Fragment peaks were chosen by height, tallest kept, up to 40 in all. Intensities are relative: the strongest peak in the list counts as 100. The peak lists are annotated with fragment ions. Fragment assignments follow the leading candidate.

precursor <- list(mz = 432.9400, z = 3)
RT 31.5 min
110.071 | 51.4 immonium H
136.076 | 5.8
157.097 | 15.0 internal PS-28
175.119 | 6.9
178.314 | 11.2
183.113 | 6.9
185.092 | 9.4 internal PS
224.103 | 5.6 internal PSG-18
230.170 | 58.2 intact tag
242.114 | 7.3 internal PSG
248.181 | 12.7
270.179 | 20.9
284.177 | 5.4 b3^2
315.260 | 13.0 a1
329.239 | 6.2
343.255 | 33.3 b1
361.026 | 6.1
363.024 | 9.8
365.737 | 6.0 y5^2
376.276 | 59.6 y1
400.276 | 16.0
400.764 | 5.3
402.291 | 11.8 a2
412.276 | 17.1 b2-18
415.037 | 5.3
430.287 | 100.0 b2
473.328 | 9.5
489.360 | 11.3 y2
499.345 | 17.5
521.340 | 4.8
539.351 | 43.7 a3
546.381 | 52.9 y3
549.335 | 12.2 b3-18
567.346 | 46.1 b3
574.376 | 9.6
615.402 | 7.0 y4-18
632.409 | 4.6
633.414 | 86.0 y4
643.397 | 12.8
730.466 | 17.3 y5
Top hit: [+229.1629]-LSHPSGLK[+229.1629]
Probability: 99%
Mods: a TMT 6/10/11-plex tag on the N-terminus and a TMT 6/10/11-plex tag on K8
Molecular formula: C53[13C]8H103N13[15N]2O15
Precursor mass error: +1.1 ppm
Share of listed intensity explained: 80%
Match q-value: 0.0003
Measured neutral mass: 1295.798 Da
Stretches of unproven order: none

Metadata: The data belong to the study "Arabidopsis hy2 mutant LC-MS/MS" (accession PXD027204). The sample was taken from Arabidopsis thaliana. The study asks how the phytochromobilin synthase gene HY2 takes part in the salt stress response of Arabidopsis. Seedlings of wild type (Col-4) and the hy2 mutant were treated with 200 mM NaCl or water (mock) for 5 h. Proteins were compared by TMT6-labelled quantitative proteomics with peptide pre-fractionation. Seedlings lysed in urea/SDS buffer, FASP digestion, TMT6 labelling, offline pre-fractionation on Ultimate 3000, nano-LC-MS/MS on Orbitrap Fusion Lumos with EASY-nLC; Proteome Discoverer 2.1 and Scaffold Q+. The sample was digested using trypsin. Instrument = Orbitrap Fusion Lumos; fragmentation = HCD.